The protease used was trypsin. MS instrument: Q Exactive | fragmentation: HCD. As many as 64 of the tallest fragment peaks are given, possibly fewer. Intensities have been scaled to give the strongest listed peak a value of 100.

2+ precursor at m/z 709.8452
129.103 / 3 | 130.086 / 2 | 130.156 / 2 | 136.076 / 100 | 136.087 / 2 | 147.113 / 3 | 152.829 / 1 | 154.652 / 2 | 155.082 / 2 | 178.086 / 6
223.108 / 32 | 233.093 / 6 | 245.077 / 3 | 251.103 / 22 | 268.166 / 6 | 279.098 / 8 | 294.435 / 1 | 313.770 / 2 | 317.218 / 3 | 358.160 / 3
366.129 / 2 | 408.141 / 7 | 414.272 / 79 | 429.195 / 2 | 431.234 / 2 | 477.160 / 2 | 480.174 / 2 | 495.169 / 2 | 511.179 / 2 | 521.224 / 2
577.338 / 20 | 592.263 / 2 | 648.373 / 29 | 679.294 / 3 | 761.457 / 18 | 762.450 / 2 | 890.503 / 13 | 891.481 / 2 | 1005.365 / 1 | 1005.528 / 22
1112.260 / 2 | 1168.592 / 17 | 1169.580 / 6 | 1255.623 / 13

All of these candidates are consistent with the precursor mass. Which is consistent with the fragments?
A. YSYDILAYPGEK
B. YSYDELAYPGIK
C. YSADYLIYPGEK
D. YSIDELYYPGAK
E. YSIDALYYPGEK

Answer B: YSYDELAYPGIK. Number of matched b and y ions: 6 for A, 11 for B, 4 for C, 4 for D and 4 for E.

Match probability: 99%
Peaks accounted for:
m/z 129.103: y1-H2O+
m/z 130.086: y1-NH3+
m/z 136.076: imm(Y)
m/z 147.113: y1+
m/z 155.082: int PG
m/z 223.108: a2+
m/z 233.093: b2-H2O+
m/z 245.077: int DE
m/z 251.103: b2+
m/z 268.166: int PGI
m/z 279.098: int YD
m/z 317.218: y3+
m/z 358.160: int DEL
m/z 366.129: int SYD
m/z 408.141: int YDE
m/z 414.272: y4+
m/z 511.179: b4-H2O+
m/z 521.224: int YDEL
m/z 577.338: y5+
m/z 648.373: y6+
m/z 761.457: y7+
m/z 890.503: y8+
m/z 1005.528: y9+
m/z 1168.592: y10+
m/z 1255.623: y11+